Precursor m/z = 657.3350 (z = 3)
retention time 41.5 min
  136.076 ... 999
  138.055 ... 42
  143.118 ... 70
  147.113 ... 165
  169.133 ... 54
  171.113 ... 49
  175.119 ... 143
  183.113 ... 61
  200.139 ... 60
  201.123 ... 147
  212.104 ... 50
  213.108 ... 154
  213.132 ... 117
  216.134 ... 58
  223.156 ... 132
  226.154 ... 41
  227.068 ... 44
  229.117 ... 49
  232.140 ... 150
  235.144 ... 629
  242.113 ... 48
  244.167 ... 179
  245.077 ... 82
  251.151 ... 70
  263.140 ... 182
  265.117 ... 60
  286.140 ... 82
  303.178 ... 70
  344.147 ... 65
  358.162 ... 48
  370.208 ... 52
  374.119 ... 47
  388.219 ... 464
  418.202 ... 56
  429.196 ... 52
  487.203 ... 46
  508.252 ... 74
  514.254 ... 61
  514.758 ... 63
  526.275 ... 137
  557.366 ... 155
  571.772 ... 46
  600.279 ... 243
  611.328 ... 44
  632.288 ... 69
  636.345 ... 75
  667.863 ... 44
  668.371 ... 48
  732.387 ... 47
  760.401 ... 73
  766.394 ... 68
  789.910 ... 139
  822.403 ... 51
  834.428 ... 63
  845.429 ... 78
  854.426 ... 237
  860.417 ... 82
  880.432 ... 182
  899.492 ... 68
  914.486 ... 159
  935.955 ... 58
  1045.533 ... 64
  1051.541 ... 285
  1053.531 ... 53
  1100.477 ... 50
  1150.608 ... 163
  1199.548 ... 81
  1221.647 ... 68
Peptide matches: {"VYEDELAVHC(cam)RPIPGSK": 0.99}
Chemical formula: C86H136N24O27S | Calculated mass: 1968.9727 Da | Precursor mass error: +5.3 ppm | Intensity explained: 58% | Cleavages seen: 12 of 16 | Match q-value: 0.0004 | From protein: Protein-glucosylgalactosylhydroxylysine glucosidase (DPMN_096779, A0A9D4L912) | Protein positions: 641-657 | Protein's organism: Dreissena polymorpha
Labelled peaks:
136.08,Y immonium
235.14,a2
388.22,y4
1051.54,y9
854.43,y15^2+
263.14,b2
147.11,y1
1150.61,y10
914.49,y8
789.91,y14^2+
526.28,y9^2+
860.42,b15-NH3^2+
245.08,internal-ED
845.43,y15-H2O^2+
143.12,internal-AV-CO
251.15,y5^2+
1221.65,y11
935.96,y16^2+
216.13,y2-H2O
370.21,y4-H2O
429.20,internal-DELA
171.11,internal-AV
358.16,internal-DEL
242.11,internal-PGS
374.12,internal-EDE
732.39,y13^2+
487.20,internal-EDEL
227.07,internal-ED-H2O
611.33,y11^2+
667.86,y12^2+

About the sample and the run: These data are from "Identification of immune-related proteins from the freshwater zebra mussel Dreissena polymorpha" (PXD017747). Biological source: Dreissena polymorpha. Proteins were cut into peptides with trypsin. The measurements were made on Q Exactive HF.